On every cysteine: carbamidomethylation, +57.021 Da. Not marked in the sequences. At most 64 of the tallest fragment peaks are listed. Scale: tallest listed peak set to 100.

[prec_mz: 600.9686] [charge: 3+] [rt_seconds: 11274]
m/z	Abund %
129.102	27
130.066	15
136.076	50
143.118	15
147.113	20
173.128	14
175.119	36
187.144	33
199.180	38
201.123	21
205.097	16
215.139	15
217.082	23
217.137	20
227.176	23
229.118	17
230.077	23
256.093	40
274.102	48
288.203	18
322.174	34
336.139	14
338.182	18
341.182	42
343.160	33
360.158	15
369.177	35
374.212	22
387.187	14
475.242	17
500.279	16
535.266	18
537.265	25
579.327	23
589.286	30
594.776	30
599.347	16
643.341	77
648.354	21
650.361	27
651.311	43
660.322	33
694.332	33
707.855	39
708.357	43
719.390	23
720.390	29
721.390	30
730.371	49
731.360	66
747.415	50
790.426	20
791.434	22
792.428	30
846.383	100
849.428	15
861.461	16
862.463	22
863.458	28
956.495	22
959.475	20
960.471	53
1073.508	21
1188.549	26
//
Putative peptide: GDTIILDNLDAANHYR
Estimated confidence: near certain
Could also be: n/a
Modified residues: none; Formula: C77H121N23O27; Theoretical neutral mass: 1799.8802 Da; Cleavages seen: 13 of 15; Observed mass: 1799.884 Da; Order not fixed by the main ion series: G1-T3
Peak annotations:
Y immonium: 136.076
y1+: 175.119
b3-H2O+: 256.093
b3+: 274.102
y2+: 338.182
int. LDN: 343.160
b4-H2O+: 369.177
b4+: 387.187
y3+: 475.242
b5+: 500.279
y9++: 537.265
y4+: 589.286
y10++: 594.776
y11++: 651.311
y5+: 660.322
y12++: 707.855
y12++ isotope: 708.357
y6+: 731.360
y7+: 846.383
y8+: 959.475
y9+: 1073.508
y10+: 1188.549

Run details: Species: Homo sapiens. Sample details: material: peripheral blood mononuclear cell nuclear extract; treatment: none (nuclear proteome); extract: nuclear extract, FASP digest; method: label-free, SAX fractionation; fraction: SAX pH 8. Fragmentation used: HCD.